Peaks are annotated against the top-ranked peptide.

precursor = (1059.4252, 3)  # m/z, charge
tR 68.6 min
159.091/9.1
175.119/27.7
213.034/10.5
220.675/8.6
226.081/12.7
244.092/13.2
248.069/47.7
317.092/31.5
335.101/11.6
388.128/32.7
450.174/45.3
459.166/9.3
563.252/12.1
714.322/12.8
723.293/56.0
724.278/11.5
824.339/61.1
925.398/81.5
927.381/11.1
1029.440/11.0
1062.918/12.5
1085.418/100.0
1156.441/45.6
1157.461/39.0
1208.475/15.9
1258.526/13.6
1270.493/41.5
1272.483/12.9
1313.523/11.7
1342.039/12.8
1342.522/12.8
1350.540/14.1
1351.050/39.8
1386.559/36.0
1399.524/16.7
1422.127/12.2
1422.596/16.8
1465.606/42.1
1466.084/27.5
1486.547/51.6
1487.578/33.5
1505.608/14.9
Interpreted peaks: 1085.418 [y8], 925.398 [y7], 824.339 [y6], 723.293 [y5], 1486.547 [y12], 248.069 [b2], 1156.441 [y9], 450.174 [y3], 1270.493 [y10], 1351.050 [y22^2 13C], 1487.578 [b14-NH3], 388.128 [b4-H2O], 317.092 [b3-H2O], 175.119 [y1], 1399.524 [y11], 1208.475 [y19^2], 1350.540 [y22^2], 244.092 [internal EN], 1342.039 [y22-NH3^2], 226.081 [internal EN-H2O], 563.252 [y4], 1313.523 [y21-NH3^2], 335.101 [b3], 459.166 [b5-H2O], 159.091 [imm W]
Sequence: SC(cam)SAAGQVYEHGEQWSENAC(cam)TTC(cam)IC(cam)DR, near certain, 99%
Mods: carbamidomethylation on C2, carbamidomethylation on C20, carbamidomethylation on C23 and carbamidomethylation on C25
Molecular formula: C126H190N40O49S4
Precursor mass error: +1.6 ppm
Share of listed intensity explained: 73%
Bond coverage: 15 of 26
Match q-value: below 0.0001

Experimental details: organism=Homo sapiens. Recorded for this sample: strain: HepG2; material: cell lysate; extract: anti-Flag pull-down; time: 24 h after adenovirus. Proteolysis was carried out with trypsin. The fragmentation method was HCD, and the measurements were made on Orbitrap Fusion.